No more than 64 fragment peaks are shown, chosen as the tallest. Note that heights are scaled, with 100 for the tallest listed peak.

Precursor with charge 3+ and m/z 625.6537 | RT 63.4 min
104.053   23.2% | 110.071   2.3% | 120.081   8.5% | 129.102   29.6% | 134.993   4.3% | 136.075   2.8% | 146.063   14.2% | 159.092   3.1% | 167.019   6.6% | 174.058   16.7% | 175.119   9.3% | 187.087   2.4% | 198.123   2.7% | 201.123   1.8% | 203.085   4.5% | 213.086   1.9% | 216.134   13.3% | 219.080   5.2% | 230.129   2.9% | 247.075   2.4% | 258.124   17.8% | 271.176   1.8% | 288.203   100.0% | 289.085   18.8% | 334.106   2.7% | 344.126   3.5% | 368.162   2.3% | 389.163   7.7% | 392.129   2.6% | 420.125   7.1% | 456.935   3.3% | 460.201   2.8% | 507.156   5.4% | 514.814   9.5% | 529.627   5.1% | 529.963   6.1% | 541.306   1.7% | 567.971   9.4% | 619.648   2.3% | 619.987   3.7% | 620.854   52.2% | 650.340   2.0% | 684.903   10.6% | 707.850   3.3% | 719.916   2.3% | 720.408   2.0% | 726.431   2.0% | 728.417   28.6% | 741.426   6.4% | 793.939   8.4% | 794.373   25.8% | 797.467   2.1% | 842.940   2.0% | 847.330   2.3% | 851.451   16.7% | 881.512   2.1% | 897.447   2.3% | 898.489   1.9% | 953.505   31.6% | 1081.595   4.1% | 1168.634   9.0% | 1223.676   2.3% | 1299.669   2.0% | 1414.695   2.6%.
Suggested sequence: [Acetyl]-MDMSKPDLTAALRDIR, 0.99
Molecular formula: C78H135N23O26S2 | Theoretical neutral mass: 1873.9390 Da | Precursor mass error: +0.1 ppm | Backbone bonds with an ion: 8 of 15 | Species: Homo sapiens | Measured neutral mass: 1873.939 Da | Order not shown by the fragments: P6-D7, L8-D14
Labelled peaks:
imm. M	104.053
a_1	146.063
b_1	174.058
y_1	175.119
internal SK-H2O	198.123
internal PD	213.086
internal SK	216.134
internal MS	219.080
internal DM	247.075
y_2-NH3	271.176
y_2	288.203
b_2	289.085
internal DMS	334.106
a_3	392.129
b_3	420.125
b_4	507.156
y_9 2+	514.814
y_14 3+	529.627
y_14 3+ iso1	529.963
y_15 3+	567.971
precursor-H2O 3+	619.648
precursor-H2O 3+ iso1	619.987
y_11 2+	620.854
y_12 2+	684.903
y_6-NH3	726.431
y_13 2+	728.417
y_14 2+	793.939
b_14 2+	794.373
y_7-NH3	797.467
y_15-NH3 2+	842.940
b_7	847.330
y_15 2+	851.451
y_11-NH3	1223.676

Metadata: Material from Homo sapiens was analysed. Experimental condition: run type: fraction series; material: ureter tissue; clinical group: healthy; extract: whole tissue protein extract, OFFGel isoelectric focusing prefractionation, tryptic digest; method: Q Exactive, 120 min reversed-phase gradient, DDA; fraction: OFFGel fraction 3. Fragmentation method: HCD.